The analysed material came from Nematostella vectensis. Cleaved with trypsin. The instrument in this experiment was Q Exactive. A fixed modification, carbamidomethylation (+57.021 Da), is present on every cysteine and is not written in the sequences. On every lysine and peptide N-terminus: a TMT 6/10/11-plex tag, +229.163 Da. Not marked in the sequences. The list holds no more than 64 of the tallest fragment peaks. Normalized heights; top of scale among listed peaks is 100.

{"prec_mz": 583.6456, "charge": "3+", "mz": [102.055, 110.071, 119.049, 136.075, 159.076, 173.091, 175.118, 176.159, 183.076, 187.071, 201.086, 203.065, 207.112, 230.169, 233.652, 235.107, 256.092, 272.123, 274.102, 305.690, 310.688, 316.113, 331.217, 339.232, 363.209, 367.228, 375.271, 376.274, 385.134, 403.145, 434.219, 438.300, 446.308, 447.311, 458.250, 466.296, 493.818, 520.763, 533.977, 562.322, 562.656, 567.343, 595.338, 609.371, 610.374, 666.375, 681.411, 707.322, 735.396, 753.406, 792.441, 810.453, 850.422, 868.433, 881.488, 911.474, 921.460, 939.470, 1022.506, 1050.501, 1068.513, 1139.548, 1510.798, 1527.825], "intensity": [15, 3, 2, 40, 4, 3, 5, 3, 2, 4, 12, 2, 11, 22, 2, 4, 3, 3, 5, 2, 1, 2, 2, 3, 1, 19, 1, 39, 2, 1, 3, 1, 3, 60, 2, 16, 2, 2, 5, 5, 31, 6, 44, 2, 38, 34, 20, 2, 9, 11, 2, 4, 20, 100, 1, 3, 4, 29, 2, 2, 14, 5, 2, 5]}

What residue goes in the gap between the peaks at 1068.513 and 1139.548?
Observed 71.035, residue mass 71.037, matched to alanine (A).

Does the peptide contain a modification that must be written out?
None to report.

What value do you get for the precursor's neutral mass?
First m/z − 1.00728, then × 3: 1747.915 Da.

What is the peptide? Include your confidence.
HVEASDAEAYAK
ID confidence: 0.99

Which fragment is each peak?
b6+ 868.433, y2+ 447.311, b3+ 595.338, immonium Y 136.075, y1+ 376.274, y3+ 610.374, b4+ 666.375, b7+ 939.470, tag ion 230.169, b6-H2O+ 850.422, y4+ 681.411, b1+ 367.228, b2+ 466.296, immonium E 102.055, b8+ 1068.513, internal EA 201.086, internal AY-CO 207.112, b5+ 753.406, b5-H2O+ 735.396, a3+ 567.343, b9+ 1139.548, internal ASD 274.102, y5+ 810.453, internal AS 159.076, b7-H2O+ 921.460, internal AY 235.107, internal DA 187.071, internal ASD-H2O 256.092, immonium H 110.071, internal EA-CO 173.091, internal AEA 272.123, a1+ 339.232, a7+ 911.474, b8-H2O+ 1050.501, internal SD 203.065, y5-H2O+ 792.441, internal DAE 316.113, b2++ 233.652, internal EA-H2O 183.076, y3++ 305.690, internal EASD 403.145, a2+ 438.300, y6+ 881.488

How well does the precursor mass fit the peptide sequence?
By calculation the m/z is 583.6455, which means an error of +0.2 ppm.

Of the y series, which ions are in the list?
y1, y2, y3, y4, y5 and y6.

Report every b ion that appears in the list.
b1, b2, b3, b4, b5, b6, b7, b8 and b9.